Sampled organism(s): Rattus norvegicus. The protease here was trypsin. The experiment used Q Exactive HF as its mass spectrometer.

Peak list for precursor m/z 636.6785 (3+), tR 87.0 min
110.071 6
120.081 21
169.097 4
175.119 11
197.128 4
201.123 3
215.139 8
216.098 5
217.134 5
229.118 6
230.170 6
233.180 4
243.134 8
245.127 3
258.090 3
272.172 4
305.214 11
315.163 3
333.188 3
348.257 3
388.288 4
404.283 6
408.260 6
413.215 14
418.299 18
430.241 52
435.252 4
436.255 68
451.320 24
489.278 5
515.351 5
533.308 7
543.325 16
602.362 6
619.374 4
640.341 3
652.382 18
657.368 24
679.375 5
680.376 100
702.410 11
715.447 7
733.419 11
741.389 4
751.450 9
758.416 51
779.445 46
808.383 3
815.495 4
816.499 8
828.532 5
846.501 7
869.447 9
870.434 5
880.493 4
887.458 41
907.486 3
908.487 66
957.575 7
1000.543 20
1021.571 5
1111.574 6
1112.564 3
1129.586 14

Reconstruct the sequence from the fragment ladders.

The precursor appears at m/z 636.6785 with charge 3+; its neutral mass is 1907.014 Da.

Starting from water plus a proton (19.018), the y series reads from the C-terminus:
y1 175.119: +156.101 = R
y3 333.188: +158.069 = possibly A + S, or G + T
y4 430.241: +97.053 = P
y5 543.325: +113.084 = L/I
y6 657.368: +114.043 = N
y7 758.416: +101.048 = T
y8 887.458: +129.042 = E
y9 1000.543: +113.085 = L/I
y10 1129.586: +129.043 = E
Going from the last y ion to the whole peptide (MH+): 778.43 = a gap that this step does not resolve

b ladder (N-terminus first), start = proton (1.007):
b1 436.255: +435.248 = M with the terminal +304.21
b2 533.308: +97.053 = P
b3 680.376: +147.068 = F
b4 779.445: +99.069 = V
b5 908.487: +129.042 = E
b6 1021.571: +113.084 = L/I

What the steps support is (+304.21)-MPFVELETNLP[158.069]R; they leave the rest open. Read L as L or I.

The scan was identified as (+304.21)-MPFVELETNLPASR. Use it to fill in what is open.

Gap 158.069 -> AS (158.069)
Peptide mass: 1907.015 Da (calculated).

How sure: near certain
Labelled peaks: 120.081 (imm(F)), 169.097 (internal PA), 175.119 (y1), 201.123 (internal VE-CO), 215.139 (internal EL-CO), 216.098 (internal TN), 229.118 (internal VE), 243.134 (internal EL), 245.127 (y2-NH3), 305.214 (cleaved tag), 333.188 (y3), 408.260 (a1), 413.215 (y4-NH3), 430.241 (y4), 436.255 (b1), 533.308 (b2), 543.325 (y5), 640.341 (y6-NH3), 652.382 (a3), 657.368 (y6), 680.376 (b3), 741.389 (y7-NH3), 751.450 (a4), 758.416 (y7), 779.445 (b4), 869.447 (y8-H2O), 870.434 (y8-NH3), 880.493 (a5), 887.458 (y8), 908.487 (b5), 1000.543 (y9), 1021.571 (b6), 1111.574 (y10-H2O), 1112.564 (y10-NH3), 1129.586 (y10)